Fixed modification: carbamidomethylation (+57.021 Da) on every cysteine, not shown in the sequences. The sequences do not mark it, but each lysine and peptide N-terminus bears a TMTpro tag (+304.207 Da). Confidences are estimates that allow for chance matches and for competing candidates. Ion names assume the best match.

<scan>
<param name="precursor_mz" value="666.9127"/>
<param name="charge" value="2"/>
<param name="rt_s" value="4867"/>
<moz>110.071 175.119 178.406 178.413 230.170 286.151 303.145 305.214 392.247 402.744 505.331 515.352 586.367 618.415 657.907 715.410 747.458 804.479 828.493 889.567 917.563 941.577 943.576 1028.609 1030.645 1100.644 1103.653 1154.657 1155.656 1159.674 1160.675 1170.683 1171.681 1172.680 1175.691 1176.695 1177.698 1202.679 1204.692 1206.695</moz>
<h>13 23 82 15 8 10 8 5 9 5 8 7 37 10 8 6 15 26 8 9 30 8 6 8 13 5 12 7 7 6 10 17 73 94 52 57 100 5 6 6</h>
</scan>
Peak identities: y1 = 175.12; y5 = 586.37; y6 = 715.41; y7 = 828.49; y8 = 941.58; b1 = 392.25; b2 = 505.33; b3 = 618.42; b4 = 747.46; b5 = 804.48; b6 = 917.56; b7 = 1030.65; y2-NH3 = 286.15; a6 = 889.57; p-H2O^2 = 657.91; whole tag = 305.21
Best candidate: SLLEGLLQR
Conf.: secure, 99%
Mods: only the fixed ones | Elemental formula: C53[13C]7H106N14[15N]2O17 | Theoretical neutral mass: 1331.8097 Da | Intensity explained: 27% | Backbone bonds with an ion: 8 of 8 | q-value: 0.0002 | Precursor neutral mass: 1331.811 Da | Residues the ladder does not order: none

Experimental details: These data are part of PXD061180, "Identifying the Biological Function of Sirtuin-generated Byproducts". Sample: Homo sapiens. Sample conditions: strain: HCT116; material: cell lysate; extract: soluble fraction after 48-58 °C heat gradient; multiplexed treatments: water control, O-acetyl-ADP-ribose, ADP-ribose, nicotinamide, NAD, AMP (1 mM each). Digest: trypsin. Note that the data were acquired on Orbitrap Fusion Lumos with HCD fragmentation.